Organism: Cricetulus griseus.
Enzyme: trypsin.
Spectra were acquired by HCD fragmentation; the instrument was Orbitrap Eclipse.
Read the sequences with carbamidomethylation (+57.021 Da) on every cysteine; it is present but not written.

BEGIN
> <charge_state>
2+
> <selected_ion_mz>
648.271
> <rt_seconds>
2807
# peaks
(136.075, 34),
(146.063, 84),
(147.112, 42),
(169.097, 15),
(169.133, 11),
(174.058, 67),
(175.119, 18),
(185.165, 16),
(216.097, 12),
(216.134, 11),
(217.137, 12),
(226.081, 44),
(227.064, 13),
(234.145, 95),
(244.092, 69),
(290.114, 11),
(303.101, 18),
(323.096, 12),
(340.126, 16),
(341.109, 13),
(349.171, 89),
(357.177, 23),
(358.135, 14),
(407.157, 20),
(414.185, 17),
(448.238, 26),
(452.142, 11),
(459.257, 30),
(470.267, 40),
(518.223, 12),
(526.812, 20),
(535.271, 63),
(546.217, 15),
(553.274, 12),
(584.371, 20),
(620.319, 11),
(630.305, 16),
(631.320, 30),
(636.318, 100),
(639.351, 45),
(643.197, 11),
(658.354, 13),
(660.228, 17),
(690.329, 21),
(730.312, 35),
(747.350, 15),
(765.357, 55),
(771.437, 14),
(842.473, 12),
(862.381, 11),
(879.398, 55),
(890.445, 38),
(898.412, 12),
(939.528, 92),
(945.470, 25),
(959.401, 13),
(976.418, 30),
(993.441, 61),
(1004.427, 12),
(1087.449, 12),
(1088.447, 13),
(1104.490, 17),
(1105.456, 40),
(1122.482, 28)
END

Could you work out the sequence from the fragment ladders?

The neutral mass of the precursor (m/z 648.271, 2+) is 1294.527 Da.

y series, read from the C-terminus, beginning at water plus a proton (19.018):
y1 147.112: +128.094 = K
y2 234.145: +87.033 = S
y3 349.171: +115.026 = D
y4 448.238: +99.067 = V
y5 535.271: +87.033 = S
y6 636.318: +101.047 = T
y7 765.357: +129.039 = E
y8 879.398: +114.041 = N
y9 993.441: +114.043 = N
y10 1122.482: +129.041 = E
Beyond the last y ion, up to the whole peptide (MH+): 173.05 = M with the terminal +42.01

From a start of one proton (1.007), the b ions read from the N-terminal end:
b1 174.058: +173.051 = M with the terminal +42.01
b2 303.101: +129.043 = E
b? 660.228: +357.127 = an unresolved gap

We match the spectrum to [Acetyl]-MENNETSVDSK, calculated mass 1294.535 Da.

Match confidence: confident, 99%
Peaks accounted for: y1+ 147.112, y2+ 234.145, y3+ 349.171, y4+ 448.238, y5+ 535.271, y6+ 636.318, y7+ 765.357, y8+ 879.398, y9+ 993.441, y10+ 1122.482, b1+ 174.058, b2+ 303.101, b5+ 660.228, y2-H2O+ 216.134, y7-H2O+ 747.350, y8-NH3+ 862.381, y9-NH3+ 976.418, y10-H2O+ 1104.490, y10-NH3+ 1105.456, b5-NH3+ 643.197, a1+ 146.063, int(EN-CO) 216.097, int(EN-H2O) 226.081, int(EN) 244.092, int(ENN-H2O) 340.126, int(ENN) 358.135